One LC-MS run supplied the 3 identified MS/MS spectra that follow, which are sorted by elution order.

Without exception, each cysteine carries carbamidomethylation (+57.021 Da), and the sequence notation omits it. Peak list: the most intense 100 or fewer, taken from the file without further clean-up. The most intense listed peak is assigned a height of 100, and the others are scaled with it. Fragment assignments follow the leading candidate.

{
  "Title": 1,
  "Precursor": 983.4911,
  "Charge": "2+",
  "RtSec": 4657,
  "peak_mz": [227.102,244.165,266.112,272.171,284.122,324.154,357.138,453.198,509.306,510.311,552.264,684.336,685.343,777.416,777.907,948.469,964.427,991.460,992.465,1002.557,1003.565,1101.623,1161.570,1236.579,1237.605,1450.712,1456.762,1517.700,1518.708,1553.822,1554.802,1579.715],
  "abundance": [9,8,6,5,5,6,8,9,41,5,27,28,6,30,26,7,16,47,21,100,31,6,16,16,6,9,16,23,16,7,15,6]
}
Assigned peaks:
m/z 244.165: y2 +PK
m/z 509.306: y5 +PPA
m/z 1002.557: y10
m/z 1101.623: y11 +V
m/z 1456.762: y14 +PEE
m/z 1553.822: y15 +P
m/z 777.416: y15 2+
m/z 284.122: b3 +EGP
m/z 964.427: b9
m/z 266.112: b3-H2O
m/z 227.102: int(PE)
m/z 324.154: int(PEP)
m/z 453.198: int(EPPE)
m/z 552.264: int(PPEEV)
m/z 510.311: y5 isotope
m/z 1003.565: y10 isotope
Peptide matches:
  EGPEPPEEVPPPTTPPAPK [probable, 90%]
Backbone bonds with an ion: 7 of 18
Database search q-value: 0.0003
Stretches of unproven order: E1-P3, P6-E8, P10-T14, P15-A17, P18-K19

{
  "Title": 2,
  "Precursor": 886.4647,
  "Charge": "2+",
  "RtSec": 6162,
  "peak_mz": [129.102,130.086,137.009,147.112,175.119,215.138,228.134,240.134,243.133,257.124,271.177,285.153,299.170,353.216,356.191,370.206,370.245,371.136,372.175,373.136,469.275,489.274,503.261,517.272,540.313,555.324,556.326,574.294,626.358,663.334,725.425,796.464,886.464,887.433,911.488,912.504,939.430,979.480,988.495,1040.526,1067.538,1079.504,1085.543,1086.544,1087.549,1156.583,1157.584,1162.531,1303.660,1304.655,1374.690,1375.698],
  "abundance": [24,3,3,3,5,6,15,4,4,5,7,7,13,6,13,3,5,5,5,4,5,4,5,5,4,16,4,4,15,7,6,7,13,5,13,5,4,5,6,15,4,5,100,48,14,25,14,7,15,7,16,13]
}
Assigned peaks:
m/z 147.112: y1 +K
m/z 663.334: y6
m/z 988.495: y9 +PEV
m/z 1085.543: y10 +P
m/z 1156.583: y11 +A
m/z 1303.660: y12 +F
m/z 1374.690: y13 +A
m/z 228.134: b3 +LGG
m/z 299.170: b4 +A
m/z 469.275: b6 +VA
m/z 129.102: y1-H2O
m/z 130.086: y1-NH3
m/z 1067.538: y10-H2O
m/z 271.177: a4
m/z 886.464: prec 2+
m/z 285.153: int(GGAV)
m/z 1086.544: y10 isotope
m/z 1087.549: y10 2nd isotope
m/z 1157.584: y11 isotope
m/z 1304.655: y12 isotope
m/z 1375.698: y13 isotope
Peptide matches:
  LGGAVAFAPPEVSTEQAK [secure, 99%]
Backbone bonds with an ion: 9 of 17
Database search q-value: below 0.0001
Stretches of unproven order: L1-G3, P10-V12, S13-A17

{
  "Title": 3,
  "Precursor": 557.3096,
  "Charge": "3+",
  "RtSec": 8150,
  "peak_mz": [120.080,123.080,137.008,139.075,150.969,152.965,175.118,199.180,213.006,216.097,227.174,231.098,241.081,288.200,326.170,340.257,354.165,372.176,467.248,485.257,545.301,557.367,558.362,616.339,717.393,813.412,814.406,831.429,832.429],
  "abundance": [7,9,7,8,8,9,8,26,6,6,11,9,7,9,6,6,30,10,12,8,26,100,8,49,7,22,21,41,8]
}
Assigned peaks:
m/z 175.118: y1 +R
m/z 288.200: y2 +L
m/z 545.301: y4 +EQ
m/z 616.339: y5 +A
m/z 717.393: y6 +T
m/z 831.429: y7 +N
m/z 372.176: b3 +EEL
m/z 485.257: b4 +L
m/z 813.412: y7-H2O
m/z 241.081: b2-H2O
m/z 354.165: b3-H2O
m/z 467.248: b4-H2O
m/z 231.098: a2
m/z 199.180: int(LL-CO)
m/z 216.097: int(NT)
m/z 227.174: int(LL)
m/z 340.257: int(LLL)
m/z 832.429: y7 isotope
Peptide matches:
  EELLLLQNTAEQLR [secure, 99%]
Backbone bonds with an ion: 8 of 13
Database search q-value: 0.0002
Stretches of unproven order: E1-L3, L5-Q7, E11-Q12

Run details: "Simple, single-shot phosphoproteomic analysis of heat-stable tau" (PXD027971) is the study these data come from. The study covers Macaca mulatta and Rattus norvegicus. Sample conditions: material: dorsolateral prefrontal cortex; time: 19.5 years of age; age group: aged, low tau phosphorylation; extract: heat-stable fraction, total lysate (unenriched). The digest was prepared with trypsin. Acquisition instrument: Q Exactive.